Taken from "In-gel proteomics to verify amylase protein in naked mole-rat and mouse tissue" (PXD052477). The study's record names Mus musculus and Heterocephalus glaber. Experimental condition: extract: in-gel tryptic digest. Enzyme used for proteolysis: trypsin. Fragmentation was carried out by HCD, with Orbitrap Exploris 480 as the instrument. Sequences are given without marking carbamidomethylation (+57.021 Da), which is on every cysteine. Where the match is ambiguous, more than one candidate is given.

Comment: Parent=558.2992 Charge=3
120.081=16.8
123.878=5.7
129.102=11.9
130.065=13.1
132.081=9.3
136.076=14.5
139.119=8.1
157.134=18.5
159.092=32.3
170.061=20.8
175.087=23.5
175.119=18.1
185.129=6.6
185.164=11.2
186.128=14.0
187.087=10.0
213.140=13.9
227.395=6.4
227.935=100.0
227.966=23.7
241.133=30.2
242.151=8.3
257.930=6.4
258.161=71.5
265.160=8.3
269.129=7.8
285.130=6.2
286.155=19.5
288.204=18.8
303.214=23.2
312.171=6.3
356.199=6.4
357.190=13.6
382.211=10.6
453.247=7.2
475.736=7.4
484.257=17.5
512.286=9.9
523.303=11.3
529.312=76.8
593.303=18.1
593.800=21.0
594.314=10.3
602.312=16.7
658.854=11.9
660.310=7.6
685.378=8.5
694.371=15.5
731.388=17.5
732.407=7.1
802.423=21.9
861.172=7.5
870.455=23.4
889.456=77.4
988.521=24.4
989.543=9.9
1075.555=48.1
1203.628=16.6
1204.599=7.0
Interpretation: WVAIQSVSAW(ox)PEKR
Estimated confidence: high
PTMs: oxidation on W10 | Elemental formula: C77H117N21O21 | Error: +1.5 ppm | Intensity explained: 54% | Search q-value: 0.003 | Observed mass: 1671.876 Da | Order taken from the database: W1-V2, P11-E12
Matched peaks:
mz,ion
175.119,y1
303.214,y2
529.312,y4
265.160,y4++
731.388,y5
802.423,y6
889.456,y7
988.521,y8
1075.555,y9
1203.628,y10
602.312,y10++
658.854,y11++
694.371,y12++
286.155,b2
357.190,b3
685.378,b6
512.286,y4-NH3
593.303,y10-H2O++
593.800,y10-NH3++
258.161,a2
157.134,AI-CO internal
185.129,AI internal
242.151,IQ internal
159.092,imm W